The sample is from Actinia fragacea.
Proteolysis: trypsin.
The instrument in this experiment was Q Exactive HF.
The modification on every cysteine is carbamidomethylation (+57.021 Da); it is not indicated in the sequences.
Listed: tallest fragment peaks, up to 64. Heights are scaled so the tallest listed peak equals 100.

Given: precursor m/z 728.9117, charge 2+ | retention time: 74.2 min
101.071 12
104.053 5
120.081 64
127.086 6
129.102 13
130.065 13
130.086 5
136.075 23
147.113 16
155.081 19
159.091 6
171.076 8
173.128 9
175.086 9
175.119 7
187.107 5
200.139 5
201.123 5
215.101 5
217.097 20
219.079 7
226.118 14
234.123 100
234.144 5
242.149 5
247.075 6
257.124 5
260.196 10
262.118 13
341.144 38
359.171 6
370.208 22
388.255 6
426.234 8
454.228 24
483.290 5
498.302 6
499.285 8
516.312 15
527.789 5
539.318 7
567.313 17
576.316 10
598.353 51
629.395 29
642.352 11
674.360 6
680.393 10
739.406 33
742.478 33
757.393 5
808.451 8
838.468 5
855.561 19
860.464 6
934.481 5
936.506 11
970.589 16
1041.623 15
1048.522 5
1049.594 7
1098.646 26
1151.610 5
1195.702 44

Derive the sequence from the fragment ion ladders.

At charge 2+, a precursor m/z of 728.9117 gives a neutral mass of 1455.809 Da.

y series | from C-terminus | start H2O + H+ (19.018):
y1 147.113: +128.095 = K
y2 260.196: +113.083 = L/I
y3 388.255: +128.059 = Q
y4 516.312: +128.057 = Q
y5 629.395: +113.083 = L/I
y6 742.478: +113.083 = L/I
y7 855.561: +113.083 = L/I
y8 970.589: +115.028 = D
y9 1041.623: +71.034 = A
y10 1098.646: +57.023 = G
y11 1195.702: +97.056 = P
MH+ minus the last y ion: 261.11 = a gap, perhaps F + N

Reading from the N-terminal end, the b series starts at a proton (1.007):
b2 262.118: +261.111 = a gap, perhaps F + N
b3 359.171: +97.053 = P

What the steps support is <261.111>PGADLLLQQLK; they leave the rest open. L = Leu or Ile.

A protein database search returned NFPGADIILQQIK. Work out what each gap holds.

261.111: NF, 261.111 by calculation
Calculated mass 1455.809 Da; observed 1455.809 Da.

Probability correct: 0.99
Peak identities: a2 234.12; Imm-F 120.08; y11^2+ 598.35; y11 1195.70; internal PGAD 341.14; y6 742.48; y5 629.40; y10 1098.65; internal PGADI 454.23; internal LQQ 370.21; y7 855.56; internal PG 155.08; internal PGADII 567.31; y1 147.11; y8 970.59; y4 516.31; y9 1041.62; internal PGA 226.12; b2 262.12; y1-H2O 129.10; Imm-Q 101.07; y2 260.20; y4-NH3 499.29; b3 359.17; y4-H2O 498.30; internal PG-CO 127.09; y3 388.26; internal LQ 242.15; internal QQ 257.12; internal ILQQ 483.29; y1-NH3 130.09